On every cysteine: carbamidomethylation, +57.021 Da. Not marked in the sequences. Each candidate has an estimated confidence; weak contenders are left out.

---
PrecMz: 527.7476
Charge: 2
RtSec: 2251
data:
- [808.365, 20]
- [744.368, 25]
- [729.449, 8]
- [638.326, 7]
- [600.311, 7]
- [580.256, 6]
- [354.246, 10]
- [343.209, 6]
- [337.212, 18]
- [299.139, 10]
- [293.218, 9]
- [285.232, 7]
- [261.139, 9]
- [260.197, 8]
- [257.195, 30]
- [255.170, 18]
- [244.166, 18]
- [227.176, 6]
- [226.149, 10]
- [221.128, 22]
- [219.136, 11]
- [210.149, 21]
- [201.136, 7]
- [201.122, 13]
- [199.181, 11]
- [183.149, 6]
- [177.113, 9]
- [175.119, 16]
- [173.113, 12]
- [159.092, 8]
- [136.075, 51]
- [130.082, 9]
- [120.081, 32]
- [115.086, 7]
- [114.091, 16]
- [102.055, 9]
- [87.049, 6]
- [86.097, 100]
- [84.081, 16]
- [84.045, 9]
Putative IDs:
  RM(ox)EFLDID: fairly confident, 90%
PTMs: oxidation on M2
Chemical formula: C45H71N11O16S
Calculated mass: 1053.4801 Da
Error: +0.5 ppm
Protein match: U6 snRNA-associated Sm-like protein LSm1 (LOC112289996, A9S414)
Measured neutral mass: 1053.481 Da
Stretches of unproven order: R1-F4, L5-D6, I7-D8
Interpreted peaks: 84.045: imm(E-H2O), 86.097: imm(L/I), 102.055: imm(E), 120.081: imm(F), 580.256: b4, 744.368: b6-CH4SO, 808.365: b6

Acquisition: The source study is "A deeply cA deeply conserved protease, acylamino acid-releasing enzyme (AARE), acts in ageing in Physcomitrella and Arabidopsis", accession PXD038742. Experimental condition: organism: Physcomitrella patens. Digestion of the proteins employed trypsin. Data acquired on Q Exactive.